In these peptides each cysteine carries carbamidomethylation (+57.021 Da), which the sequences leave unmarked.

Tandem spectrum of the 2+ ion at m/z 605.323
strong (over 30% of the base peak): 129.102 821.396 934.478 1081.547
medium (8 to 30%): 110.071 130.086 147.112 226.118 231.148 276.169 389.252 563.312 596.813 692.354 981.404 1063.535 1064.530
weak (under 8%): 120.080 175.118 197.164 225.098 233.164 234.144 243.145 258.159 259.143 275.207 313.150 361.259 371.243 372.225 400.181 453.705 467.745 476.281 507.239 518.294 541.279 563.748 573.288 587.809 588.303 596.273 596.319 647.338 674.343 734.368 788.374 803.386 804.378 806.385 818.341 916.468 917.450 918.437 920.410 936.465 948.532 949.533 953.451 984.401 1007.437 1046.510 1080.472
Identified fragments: y1 +K = 147.112; y2 +K = 275.207; y4 +SN = 476.281; y5 +S = 563.312; y6 +E = 692.354; y8 +IE = 934.478; y8++ = 467.745; y9 +F = 1081.547; y9++ = 541.279; b2 +KF = 276.169; b3 +I = 389.252; b4 +E = 518.294; b5 +E = 647.338; b6 +S = 734.368; b7 +S = 821.396; b9 +NK = 1063.535; y1-H2O = 129.102; y1-NH3 = 130.086; y6-H2O = 674.343; y8-H2O = 916.468; y9-NH3 = 1064.530; b2-H2O = 258.159; b2-NH3 = 259.143; b3-H2O = 371.243; b3-NH3 = 372.225; b7-H2O = 803.386; b7-NH3 = 804.378; b9-NH3 = 1046.510; a3 = 361.259; precursor-H2O++ = 596.319; precursor-NH3++ = 596.813; int(NK) = 243.145; Imm-F = 120.080
Sequence: KFIEESSNKK (99%)
Mods: none; Elemental formula: C53H88N14O18; Share of listed intensity explained: 76%; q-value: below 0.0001; Residues the ladder does not order: none

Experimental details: The sample was prepared from Flavobacterium johnsoniae UW101. Recorded for this sample: strain: UW101; material: soluble fraction; extract: SDS-PAGE gel bands, trypsin digest. Digestion: trypsin. The spectra were recorded on Orbitrap Fusion Lumos.